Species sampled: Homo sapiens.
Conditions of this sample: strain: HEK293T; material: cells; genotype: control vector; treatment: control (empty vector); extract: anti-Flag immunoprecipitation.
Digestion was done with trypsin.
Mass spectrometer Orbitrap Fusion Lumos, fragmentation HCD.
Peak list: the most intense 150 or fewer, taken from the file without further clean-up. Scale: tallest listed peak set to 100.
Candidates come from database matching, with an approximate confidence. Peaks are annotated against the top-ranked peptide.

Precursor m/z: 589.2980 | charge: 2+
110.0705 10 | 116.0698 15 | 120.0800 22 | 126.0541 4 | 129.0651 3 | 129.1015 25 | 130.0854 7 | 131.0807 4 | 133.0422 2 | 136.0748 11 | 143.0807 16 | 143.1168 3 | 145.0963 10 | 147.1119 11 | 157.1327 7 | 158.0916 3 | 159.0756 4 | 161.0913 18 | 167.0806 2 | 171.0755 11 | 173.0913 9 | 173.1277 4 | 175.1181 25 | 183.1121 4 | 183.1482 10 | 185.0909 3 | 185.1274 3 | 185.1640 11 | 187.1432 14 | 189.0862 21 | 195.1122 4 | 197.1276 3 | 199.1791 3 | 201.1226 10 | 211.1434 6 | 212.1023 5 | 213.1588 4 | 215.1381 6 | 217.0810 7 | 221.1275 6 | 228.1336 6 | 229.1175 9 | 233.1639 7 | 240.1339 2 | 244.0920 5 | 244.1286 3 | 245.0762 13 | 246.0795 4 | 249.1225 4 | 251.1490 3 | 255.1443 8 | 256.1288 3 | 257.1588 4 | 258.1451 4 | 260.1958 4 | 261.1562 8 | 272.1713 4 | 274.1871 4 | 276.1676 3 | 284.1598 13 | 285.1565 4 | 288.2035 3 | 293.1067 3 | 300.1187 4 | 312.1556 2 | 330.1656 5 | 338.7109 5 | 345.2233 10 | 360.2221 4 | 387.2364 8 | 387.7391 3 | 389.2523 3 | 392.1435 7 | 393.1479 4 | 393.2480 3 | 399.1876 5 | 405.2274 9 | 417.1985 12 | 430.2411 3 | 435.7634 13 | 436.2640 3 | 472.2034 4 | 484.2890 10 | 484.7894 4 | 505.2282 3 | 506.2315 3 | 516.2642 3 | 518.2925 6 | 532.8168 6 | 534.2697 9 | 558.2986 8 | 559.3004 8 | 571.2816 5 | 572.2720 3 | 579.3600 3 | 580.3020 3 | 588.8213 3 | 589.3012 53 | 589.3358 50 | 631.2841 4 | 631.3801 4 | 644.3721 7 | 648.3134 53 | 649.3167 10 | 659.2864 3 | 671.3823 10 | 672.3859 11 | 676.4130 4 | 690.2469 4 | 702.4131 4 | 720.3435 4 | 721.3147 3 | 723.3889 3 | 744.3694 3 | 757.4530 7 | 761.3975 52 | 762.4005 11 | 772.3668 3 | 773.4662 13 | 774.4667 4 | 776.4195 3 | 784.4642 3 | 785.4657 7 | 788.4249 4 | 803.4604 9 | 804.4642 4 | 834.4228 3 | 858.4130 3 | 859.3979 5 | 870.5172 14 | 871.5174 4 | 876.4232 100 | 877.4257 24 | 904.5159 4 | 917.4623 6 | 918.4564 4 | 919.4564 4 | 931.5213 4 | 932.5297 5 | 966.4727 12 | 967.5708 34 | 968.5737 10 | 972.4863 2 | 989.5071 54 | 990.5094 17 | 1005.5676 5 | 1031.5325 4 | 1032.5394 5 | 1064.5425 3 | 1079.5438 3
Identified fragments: 175.1181 = y1 +R, 274.1871 = y2 +V, 405.2274 = y3 +M, 534.2697 = y4 +E, 648.3134 = y5 +N, 761.3975 = y6 +I, 876.4232 = y7 +D, 989.5071 = y8 +L, 189.0862 = b2 +ST, 417.1985 = b4 +LD, 158.0916 = y1-17, 257.1588 = y2-17, 516.2642 = y4-18, 631.2841 = y5-17, 744.3694 = y6-17, 858.4130 = y7-18, 859.3979 = y7-17, 972.4863 = y8-17, 171.0755 = b2-18, 284.1598 = b3-18, 399.1876 = b4-18, 161.0913 = a2, 589.3012 = precursor^2, 312.1556 = int. TLD-18, 330.1656 = int. TLD, 472.2034 = int. DINE, 649.3167 = y5 iso1, 762.4005 = y6 iso1, 877.4257 = y7 iso1, 990.5094 = y8 iso1
Best candidate: STLDINEMVR
Match probability: 99%
Also possible: none
Molecular formula: C48H84N14O18S; Theoretical neutral mass: 1176.5809 Da; Intensity explained: 41%; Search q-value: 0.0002; Source protein: Cytospin-A (SPECC1L, Q69YQ0); Location: 1086-1095; Species: Homo sapiens; Observed mass: 1176.581 Da; Order not fixed by the main ion series: S1-T2